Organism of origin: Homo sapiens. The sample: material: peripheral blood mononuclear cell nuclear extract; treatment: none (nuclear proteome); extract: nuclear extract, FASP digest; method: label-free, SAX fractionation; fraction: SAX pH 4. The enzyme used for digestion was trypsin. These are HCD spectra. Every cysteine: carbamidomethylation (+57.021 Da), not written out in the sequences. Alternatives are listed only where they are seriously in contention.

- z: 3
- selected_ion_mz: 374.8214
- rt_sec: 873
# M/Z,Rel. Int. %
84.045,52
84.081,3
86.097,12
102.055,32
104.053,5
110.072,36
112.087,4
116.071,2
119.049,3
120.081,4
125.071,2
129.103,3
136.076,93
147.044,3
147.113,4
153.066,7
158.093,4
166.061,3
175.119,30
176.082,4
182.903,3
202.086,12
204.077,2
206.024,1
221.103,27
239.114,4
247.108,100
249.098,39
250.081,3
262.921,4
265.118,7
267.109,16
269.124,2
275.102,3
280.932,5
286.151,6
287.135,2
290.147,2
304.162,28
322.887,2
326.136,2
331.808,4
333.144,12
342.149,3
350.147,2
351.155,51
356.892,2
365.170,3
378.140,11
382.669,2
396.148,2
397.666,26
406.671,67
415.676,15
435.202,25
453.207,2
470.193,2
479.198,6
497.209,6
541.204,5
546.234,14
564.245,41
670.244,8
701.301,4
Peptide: EYEHEMER (0.99)
Mods: none
Calculated mass: 1121.4448 Da
Explained intensity: 69%
Cleavages seen: 7 of 7
Protein's organism: Homo sapiens
Observed mass: 1121.442 Da
Residues the ladder does not order: none
Interpreted peaks: immonium Y 136.076, y(6)-18(2+) 406.671, immonium E-18 84.045, y(5)(2+) 351.155, y(4) 564.245, int. EH-18 249.098, immonium H 110.072, a(1) 102.055, y(1) 175.119, y(2) 304.162, y(3) 435.202, int. EH 267.109, y(6)(2+) 415.676, y(4)-18 546.234, int. EHE-18 378.140, b(5)-18 670.244, a(2) 265.118, y(7)(2+) 497.209, y(2)-18 286.151, immonium M 104.053, b(4)-18 541.204, immonium R-17 112.087, y(1)-17 158.093, y(5) 701.301, int. EH-28 239.114, y(7)(3+) 331.808, b(2)-18 275.102, y(5)-18(2+) 342.149, y(2)-17 287.135, int. EHE 396.148